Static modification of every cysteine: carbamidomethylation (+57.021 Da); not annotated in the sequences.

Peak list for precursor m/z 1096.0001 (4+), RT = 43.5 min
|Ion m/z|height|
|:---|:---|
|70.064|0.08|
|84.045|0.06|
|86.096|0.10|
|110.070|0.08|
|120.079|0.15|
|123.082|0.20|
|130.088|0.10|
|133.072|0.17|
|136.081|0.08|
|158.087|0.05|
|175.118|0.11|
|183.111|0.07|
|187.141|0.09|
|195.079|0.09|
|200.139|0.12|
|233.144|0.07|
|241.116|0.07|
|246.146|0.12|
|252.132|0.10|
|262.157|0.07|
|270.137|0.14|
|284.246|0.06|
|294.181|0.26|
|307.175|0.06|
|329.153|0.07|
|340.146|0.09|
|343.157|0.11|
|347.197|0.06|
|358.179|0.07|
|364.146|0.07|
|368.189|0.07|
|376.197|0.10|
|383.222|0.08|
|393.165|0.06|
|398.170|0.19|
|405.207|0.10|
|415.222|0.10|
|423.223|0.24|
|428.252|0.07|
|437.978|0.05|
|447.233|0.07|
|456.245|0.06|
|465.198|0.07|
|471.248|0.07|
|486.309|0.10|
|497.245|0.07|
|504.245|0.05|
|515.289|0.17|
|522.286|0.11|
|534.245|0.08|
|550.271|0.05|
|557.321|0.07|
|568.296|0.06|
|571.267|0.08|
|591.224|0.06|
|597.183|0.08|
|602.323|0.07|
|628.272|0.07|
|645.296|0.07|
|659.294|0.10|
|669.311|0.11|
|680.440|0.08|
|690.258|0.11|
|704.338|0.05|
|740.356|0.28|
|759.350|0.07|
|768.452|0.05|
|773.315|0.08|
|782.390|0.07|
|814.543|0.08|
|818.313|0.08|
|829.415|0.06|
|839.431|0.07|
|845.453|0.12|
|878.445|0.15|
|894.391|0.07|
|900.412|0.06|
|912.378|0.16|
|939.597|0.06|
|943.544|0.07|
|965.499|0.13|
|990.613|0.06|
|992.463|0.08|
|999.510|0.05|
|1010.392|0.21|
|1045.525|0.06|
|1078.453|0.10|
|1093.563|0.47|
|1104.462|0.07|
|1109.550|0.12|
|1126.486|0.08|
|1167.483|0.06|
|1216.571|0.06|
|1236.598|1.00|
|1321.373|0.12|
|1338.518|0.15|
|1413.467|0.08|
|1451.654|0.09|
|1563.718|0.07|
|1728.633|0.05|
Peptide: YREEDTSEVNDIITTFDSIVGTNCQEQPGDQVAM[+15.9949]VEFK (tentative, 60%)
Precursor neutral mass: 4379.971 Da
Annotation: P immonium (70.064) | E-H2O immonium (84.045) | L/I immonium (86.096) | F immonium (120.079) | y1-NH3 (130.088) | y2 (294.181) | internal TFD (364.146) | y3-H2O (405.207) | y3 (423.223) | internal NDII (456.245) | internal TTFD (465.198) | y4 (522.286) | y6 (740.356) | y7 (839.431) | b8 (1010.392) | y11 (1236.598) | b11 (1338.518) | b12 (1451.654)

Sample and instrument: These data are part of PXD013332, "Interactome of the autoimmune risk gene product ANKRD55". Source species: Homo sapiens. Experimental condition: strain: HEK293; material: cells; genotype: overexpression of FLAG-ANKRD55 isoform 001; extract: total protein extract, FLAG immunoprecipitate; method: nanoLC-MS/MS, LTQ Orbitrap XL, DDA CID. The protein sample was treated with trypsin for digestion. Frag. method: CID.